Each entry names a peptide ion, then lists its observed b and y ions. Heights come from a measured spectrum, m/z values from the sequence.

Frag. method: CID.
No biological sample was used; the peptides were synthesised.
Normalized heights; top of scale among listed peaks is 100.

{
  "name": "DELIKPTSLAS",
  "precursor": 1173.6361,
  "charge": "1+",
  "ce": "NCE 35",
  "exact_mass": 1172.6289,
  "x": [358.161, 377.203, 471.245, 478.251, 575.304, 599.340, 696.393, 703.398, 797.440, 816.483, 884.472, 929.567, 997.556, 1058.609, 1068.594],
  "h": [41, 1, 39, 3, 64, 10, 8, 99, 11, 23, 14, 35, 79, 76, 100],
  "label": ["b3", "y4", "b4", "y5", "y6", "b5", "b6", "y7", "b7", "y8", "b8", "y9", "b9", "y10", "b10"]
}

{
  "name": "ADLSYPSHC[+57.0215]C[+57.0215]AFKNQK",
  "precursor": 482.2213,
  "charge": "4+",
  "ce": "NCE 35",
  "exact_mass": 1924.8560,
  "x": [138.089, 147.113, 173.108, 187.071, 195.111, 222.131, 259.158, 275.171, 299.153, 300.155, 352.497, 368.211, 387.187, 389.214, 398.183, 427.194, 436.201, 459.545, 513.224, 517.309, 528.242, 542.910, 550.251, 551.238, 596.232, 596.771, 618.947, 631.750, 640.287, 647.304, 664.378, 688.814, 705.284, 734.336, 735.415, 769.332, 770.345, 813.861, 826.353, 871.394, 890.383, 895.445],
  "h": [1, 1, 1, 11, 1, 1, 1, 1, 1, 5, 1, 1, 2, 1, 1, 1, 19, 13, 1, 1, 1, 100, 1, 1, 1, 1, 38, 1, 2, 1, 1, 13, 1, 1, 1, 1, 3, 2, 1, 1, 1, 1],
  "label": ["y2^2", "y1", "y4^3", "b2", "y3^2", "y5^3", "y4^2", "y2", "y7^3", "b3", "y8^3", "y6^2", "b4", "y3", "y9^3", "y10^3", "b8^2", "y11^3", "b13^3", "y4", "y8^2", "y13^3", "b5", "b14^3", "b10^2", "y9^2", "y15^3", "b11^2", "y10^2", "b6", "y5", "y11^2", "b12^2", "b7", "y6", "b13^2", "y12^2", "y13^2", "b14^2", "b8", "b15^2", "y7"]
}

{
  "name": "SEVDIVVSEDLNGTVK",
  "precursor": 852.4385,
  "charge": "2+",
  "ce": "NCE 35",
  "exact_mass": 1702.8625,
  "x": [246.181, 316.150, 347.229, 404.250, 431.177, 438.227, 518.293, 531.277, 544.261, 631.377, 637.354, 643.330, 694.867, 742.398, 744.401, 746.404, 829.430, 875.447, 958.473, 962.479, 1061.547, 1073.500, 1160.616, 1186.584, 1273.700, 1300.627, 1357.648, 1388.727, 1458.696, 1487.795, 1557.764],
  "h": [1, 4, 3, 10, 7, 1, 16, 1, 19, 9, 1, 36, 2, 41, 6, 26, 19, 32, 8, 100, 76, 8, 58, 10, 4, 9, 6, 5, 5, 1, 5],
  "label": ["y2", "b3", "y3", "y4", "b4", "y8^2", "y5", "y10^2", "b5", "y6", "y12^2", "b6", "y13^2", "b7", "y14^2", "y7", "b8", "y8", "b9", "y9", "y10", "b10", "y11", "b11", "y12", "b12", "b13", "y13", "b14", "y14", "b15"]
}

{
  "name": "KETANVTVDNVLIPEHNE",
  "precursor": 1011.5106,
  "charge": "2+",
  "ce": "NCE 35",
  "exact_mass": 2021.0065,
  "x": [359.193, 399.162, 430.230, 528.205, 544.273, 586.301, 590.286, 625.258, 643.341, 690.344, 699.385, 738.342, 744.389, 812.433, 832.418, 843.457, 851.426, 880.963, 882.942, 937.984, 947.463, 950.494, 958.484, 1064.537, 1072.527, 1171.595, 1179.564, 1278.632, 1284.679, 1379.680, 1397.763, 1478.749, 1494.816, 1592.792, 1623.859, 1663.829, 1760.918, 1764.876, 1893.919],
  "h": [1, 11, 1, 2, 1, 1, 3, 97, 4, 1, 1, 13, 1, 1, 1, 8, 5, 7, 1, 9, 10, 2, 12, 10, 1, 6, 7, 3, 11, 13, 100, 2, 1, 2, 3, 1, 1, 1, 1],
  "label": ["b3", "y3", "b4", "y4", "b5", "b11^2", "y10^2", "y5", "b6", "y12^2", "b13^2", "y6", "b7", "b15^2", "y15^2", "b8", "y7", "b16^2", "y16^2", "b17^2", "y17^2", "y8", "b9", "y9", "b10", "b11", "y10", "y11", "b12", "y12", "b13", "y13", "b14", "y14", "b15", "y15", "b16", "y16", "y17"]
}

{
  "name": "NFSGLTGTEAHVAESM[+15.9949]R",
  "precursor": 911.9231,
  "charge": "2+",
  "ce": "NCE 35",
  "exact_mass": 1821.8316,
  "x": [262.119, 322.154, 349.151, 406.172, 409.186, 519.256, 523.240, 538.229, 558.259, 602.275, 607.794, 609.266, 620.304, 643.312, 652.799, 677.325, 708.334, 709.341, 737.851, 751.350, 778.373, 781.367, 845.393, 854.902, 907.416, 916.431, 978.453, 1045.473, 1115.512, 1146.521, 1203.542, 1214.580, 1285.617, 1304.590, 1414.660, 1417.674, 1474.695, 1501.692, 1561.728, 1648.727, 1708.796],
  "h": [2, 3, 1, 4, 31, 14, 1, 30, 2, 15, 1, 81, 20, 8, 16, 7, 46, 36, 35, 2, 6, 100, 78, 26, 1, 5, 16, 39, 41, 19, 78, 80, 35, 67, 44, 5, 9, 4, 12, 5, 1],
  "label": ["b2", "y2", "b3", "b4", "y3", "b5", "y9^2", "y4", "b11^2", "y11^2", "b12^2", "y5", "b6", "b13^2", "y12^2", "b7", "y6", "y13^2", "y14^2", "b15^2", "b8", "y15^2", "y7", "y16^2", "b9", "y8", "b10", "y9", "b11", "y10", "y11", "b12", "b13", "y12", "b14", "y13", "y14", "b15", "y15", "b16", "y16"]
}

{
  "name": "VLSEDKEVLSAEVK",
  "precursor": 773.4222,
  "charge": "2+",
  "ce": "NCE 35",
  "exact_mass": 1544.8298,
  "x": [246.181, 300.192, 373.226, 375.224, 401.203, 429.234, 446.261, 450.737, 501.795, 507.279, 533.293, 544.261, 550.795, 559.309, 586.314, 623.830, 646.377, 650.835, 667.346, 672.356, 700.369, 723.888, 745.445, 801.399, 874.488, 900.467, 1002.583, 1013.551, 1100.583, 1117.610, 1171.620, 1246.652, 1300.663, 1333.685, 1399.731, 1446.769],
  "h": [11, 3, 1, 3, 2, 2, 6, 1, 7, 1, 23, 10, 2, 7, 1, 4, 24, 6, 100, 8, 2, 31, 27, 17, 38, 20, 32, 20, 9, 24, 6, 6, 28, 25, 10, 1],
  "label": ["y2", "b3", "y7^2", "y3", "b7^2", "b4", "y4", "b8^2", "y9^2", "b9^2", "y5", "b5", "b10^2", "y10^2", "b11^2", "y11^2", "y6", "b12^2", "y12^2", "b6", "b13^2", "y13^2", "y7", "b7", "y8", "b8", "y9", "b9", "b10", "y10", "b11", "y11", "b12", "y12", "b13", "y13"]
}

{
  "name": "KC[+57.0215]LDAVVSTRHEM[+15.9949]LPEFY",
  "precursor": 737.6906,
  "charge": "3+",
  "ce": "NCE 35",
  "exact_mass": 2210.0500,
  "x": [259.126, 289.133, 329.150, 344.178, 393.713, 402.217, 437.229, 458.192, 517.244, 541.237, 555.245, 565.803, 588.281, 619.287, 634.332, 668.329, 669.811, 687.349, 698.854, 713.327, 762.861, 772.371, 786.418, 812.395, 815.364, 828.913, 847.914, 873.450, 877.440, 905.427, 941.961, 944.407, 961.969, 974.498, 1015.495, 1041.985, 1081.466, 1130.599, 1237.567, 1267.658, 1338.615, 1396.700, 1425.647, 1524.715, 1543.736, 1656.820],
  "h": [1, 1, 10, 1, 1, 1, 1, 1, 3, 1, 30, 4, 1, 6, 7, 40, 5, 3, 10, 1, 2, 18, 2, 2, 22, 100, 3, 1, 9, 3, 60, 2, 9, 1, 21, 49, 1, 1, 1, 1, 1, 1, 1, 1, 1, 1],
  "label": ["b4^2", "b2", "y2", "b6^2", "b7^2", "b3", "b8^2", "y3", "b4", "y8^2", "y4", "b10^2", "b5", "y9^2", "b11^2", "y5", "y10^2", "b6", "b12^2", "y11^2", "y12^2", "b13^2", "b7", "y13^2", "y6", "b14^2", "y14^2", "b8", "b15^2", "y15^2", "b16^2", "y7", "y16^2", "b9", "b17^2", "y17^2", "y8", "b10", "y9", "b11", "y10", "b12", "y11", "y12", "b13", "b14"]
}

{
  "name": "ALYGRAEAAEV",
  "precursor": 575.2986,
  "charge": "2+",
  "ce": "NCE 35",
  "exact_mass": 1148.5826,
  "x": [185.128, 247.129, 281.161, 318.166, 348.192, 373.196, 381.201, 389.203, 405.213, 416.719, 452.238, 483.238, 516.759, 561.314, 589.283, 632.352, 745.384, 761.394, 802.405, 832.431, 903.468, 965.469, 1032.511],
  "h": [1, 6, 1, 4, 1, 1, 1, 5, 1, 2, 16, 22, 100, 3, 1, 3, 1, 14, 5, 16, 31, 8, 9],
  "label": ["b2", "y2", "b5^2", "y3", "b3", "y7^2", "b7^2", "y4", "b4", "b8^2", "b9^2", "y9^2", "b10^2", "b5", "y6", "b6", "y7", "b7", "y8", "b8", "b9", "y9", "b10"]
}

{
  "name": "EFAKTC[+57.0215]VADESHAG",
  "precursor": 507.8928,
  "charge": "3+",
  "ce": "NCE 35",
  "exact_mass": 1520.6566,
  "x": [147.076, 186.087, 250.609, 277.118, 284.135, 289.153, 308.122, 343.641, 348.155, 369.168, 371.167, 393.175, 418.702, 454.221, 473.190, 476.250, 500.210, 523.714, 576.255, 577.298, 587.761, 615.237, 623.280, 686.274, 688.301, 723.820, 737.329, 785.342, 836.397, 1022.461],
  "h": [1, 2, 2, 2, 6, 2, 17, 28, 1, 2, 22, 14, 5, 10, 15, 32, 61, 37, 5, 2, 14, 100, 20, 62, 10, 5, 1, 19, 1, 1],
  "label": ["y2", "y4^2", "y5^2", "b2", "y3", "b5^2", "y6^2", "y7^2", "b3", "b6^2", "y4", "y8^2", "b7^2", "b8^2", "y9^2", "b4", "y5", "y10^2", "b10^2", "b5", "y11^2", "y6", "y12^2", "y7", "b12^2", "b13^2", "b6", "y8", "b7", "b9"]
}

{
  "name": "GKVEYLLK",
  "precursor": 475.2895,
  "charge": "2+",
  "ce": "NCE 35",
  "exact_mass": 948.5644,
  "x": [147.113, 186.124, 260.197, 285.192, 333.197, 345.695, 373.281, 382.731, 402.237, 414.235, 446.779, 536.344, 577.298, 665.387, 690.382, 764.455, 803.466],
  "h": [3, 21, 4, 9, 1, 1, 3, 1, 1, 4, 4, 14, 2, 40, 7, 100, 16],
  "label": ["y1", "b2", "y2", "b3", "y5^2", "b6^2", "y3", "y6^2", "b7^2", "b4", "y7^2", "y4", "b5", "y5", "b6", "y6", "b7"]
}